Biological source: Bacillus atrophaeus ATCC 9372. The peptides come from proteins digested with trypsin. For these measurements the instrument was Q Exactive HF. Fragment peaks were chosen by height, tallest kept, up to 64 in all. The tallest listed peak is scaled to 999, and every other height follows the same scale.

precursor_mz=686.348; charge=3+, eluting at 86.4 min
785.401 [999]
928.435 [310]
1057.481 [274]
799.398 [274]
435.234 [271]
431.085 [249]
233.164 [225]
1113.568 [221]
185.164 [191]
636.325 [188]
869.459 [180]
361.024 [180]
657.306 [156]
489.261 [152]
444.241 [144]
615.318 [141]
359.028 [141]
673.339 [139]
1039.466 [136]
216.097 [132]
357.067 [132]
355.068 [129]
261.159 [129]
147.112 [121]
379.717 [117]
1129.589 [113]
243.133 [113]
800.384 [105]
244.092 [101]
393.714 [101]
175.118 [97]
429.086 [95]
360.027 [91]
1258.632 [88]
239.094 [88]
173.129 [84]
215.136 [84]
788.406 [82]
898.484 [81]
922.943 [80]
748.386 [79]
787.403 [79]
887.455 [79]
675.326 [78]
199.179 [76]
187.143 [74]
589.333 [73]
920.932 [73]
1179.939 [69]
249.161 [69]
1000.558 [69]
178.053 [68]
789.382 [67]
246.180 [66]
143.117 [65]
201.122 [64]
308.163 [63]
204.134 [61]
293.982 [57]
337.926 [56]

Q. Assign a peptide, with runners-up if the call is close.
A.
1) VIHEHGLTLEEYFNEVK, 0.99

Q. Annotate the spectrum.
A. 928.44 [y7+], 1057.48 [y8+], 799.40 [y6+], 435.23 [b8-H2O++], 185.16 [a2+], 636.33 [y5+], 869.46 [b8-H2O+], 489.26 [y4+], 444.24 [b8++], 673.34 [b6+], 1039.47 [y8-H2O+], 147.11 [y1+], 1129.59 [b10+], 393.71 [b7++], 1258.63 [b11+], 922.94 [y15++], 1000.56 [b9+], 246.18 [y2+]

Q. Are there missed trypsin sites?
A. The peptide contains none.

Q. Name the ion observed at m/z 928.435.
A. The identity of the m/z 928.435 peak is y7+: the last 7 residues (EYFNEVK), charge 1+.

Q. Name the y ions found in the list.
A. y1, y2, y4, y5, y6, y7, y8 and y15.